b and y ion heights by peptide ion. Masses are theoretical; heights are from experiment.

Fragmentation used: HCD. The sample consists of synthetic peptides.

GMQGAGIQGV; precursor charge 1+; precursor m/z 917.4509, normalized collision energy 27
118.086	20	y1
189.069	20	b2
303.166	400	y3
317.128	130	b3
374.149	90	b4
416.250	90	y4
445.186	240	b5
473.272	190	y5
502.208	380	b6
544.309	120	y6
601.330	360	y7
615.292	999	b7
729.389	280	y8
743.350	559	b8
800.372	200	b9
860.429	20	y9

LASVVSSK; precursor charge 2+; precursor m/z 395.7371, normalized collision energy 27
147.113	20	y1
185.128	300	b2
234.145	70	y2
272.160	30	b3
321.177	210	y3
420.245	220	y4
519.314	90	y5
606.346	999	y6
677.383	509	y7

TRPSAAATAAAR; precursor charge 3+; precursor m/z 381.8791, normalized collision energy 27
175.119	190	y1
194.619	40	y4^2
245.143	110	y5^2
246.156	170	y2
257.143	50	b5^2
258.156	90	b2
292.661	140	b6^2
317.193	829	y3
328.180	100	b7^2
378.704	70	b8^2
388.230	869	y4
442.241	130	b4
489.278	759	y5
513.278	849	b5
560.315	290	y6
584.315	999	b6
631.352	40	y7
655.352	519	b7
756.400	60	b8

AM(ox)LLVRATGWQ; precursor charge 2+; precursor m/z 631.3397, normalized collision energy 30
147.076	999	y1
219.080	649	b2
332.164	440	b3
333.156	160	y2
390.177	40	y3
445.248	110	b4
491.225	40	y4
544.316	190	b5
558.305	30	b10^2
562.262	20	y5
700.417	80	b6
718.363	300	y6
771.455	80	b7
817.432	509	y7
872.502	160	b8
929.524	280	b9
930.516	559	y8
1043.600	739	y9
1115.603	380	b10

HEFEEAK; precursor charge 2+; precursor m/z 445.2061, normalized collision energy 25
147.113	519	y1
218.150	999	y2
267.109	549	b2
543.220	170	b4
623.304	500	y5
672.262	809	b5
743.299	350	b6
752.346	579	y6

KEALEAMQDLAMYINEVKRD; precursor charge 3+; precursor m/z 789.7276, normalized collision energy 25
290.146	250	y2
442.266	250	b4
508.740	250	b9^2
518.775	250	y8^2
565.282	250	b10^2
571.309	250	b5
584.295	500	y9^2
600.800	500	b11^2
642.346	250	b6
666.320	500	b12^2
676.356	250	y11^2
747.852	250	b13^2
760.395	749	y6
797.898	250	y13^2
863.419	500	y14^2
873.479	500	y7
898.937	749	y15^2
963.458	749	y16^2
1016.472	500	b9
1036.542	500	y8
1055.519	999	y18^2
1120.040	999	y19^2
1167.583	500	y9
1200.593	250	b11

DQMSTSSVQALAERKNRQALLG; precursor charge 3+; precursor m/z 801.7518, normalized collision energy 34
189.123	10	y2
244.093	999	b2
375.133	100	b3
462.165	20	b4
528.325	60	y9^2
628.365	40	y11^2
657.404	10	y6
684.907	30	y12^2
720.426	70	y13^2
771.447	20	y7
784.455	140	y14^2
833.989	100	y15^2
877.505	180	y16^2
899.542	30	y8
921.021	350	y17^2
971.545	350	y18^2
1015.061	699	y19^2
1080.581	490	y20^2

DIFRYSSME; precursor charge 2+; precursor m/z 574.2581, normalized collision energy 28
148.060	999	y1
229.118	250	b2
279.101	280	y2
348.179	30	b5^2
366.133	40	y3
532.288	100	b4
695.351	70	b5
772.329	120	y6
782.383	200	b6
869.415	739	b7
919.398	629	y7
1000.456	529	b8

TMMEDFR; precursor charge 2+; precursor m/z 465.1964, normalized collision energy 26
175.119	20	y1
233.095	240	b2
322.187	300	y2
349.152	40	y5^2
364.136	10	b3
414.673	30	y6^2
437.214	70	y3
566.257	210	y4
697.297	999	y5
828.338	70	y6

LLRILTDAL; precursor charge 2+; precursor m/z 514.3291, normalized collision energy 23
132.102	400	y1
203.139	260	y2
227.175	80	b2
318.166	40	y3
383.277	70	b3
413.263	190	b7^2
419.214	130	y4
448.782	470	b8^2
496.361	40	b4
609.445	290	b5
645.382	30	y6
710.492	180	b6
801.483	100	y7
825.519	519	b7
896.556	999	b8
914.567	40	y8

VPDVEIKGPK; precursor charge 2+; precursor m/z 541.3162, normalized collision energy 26
197.128	40	b2
301.187	30	y3
312.155	40	b3
385.742	10	y7^2
411.224	20	b4
443.256	40	y8^2
491.782	999	y9^2
540.266	10	b5
542.366	10	y5
671.409	50	y6
770.477	50	y7
885.504	130	y8
982.557	70	y9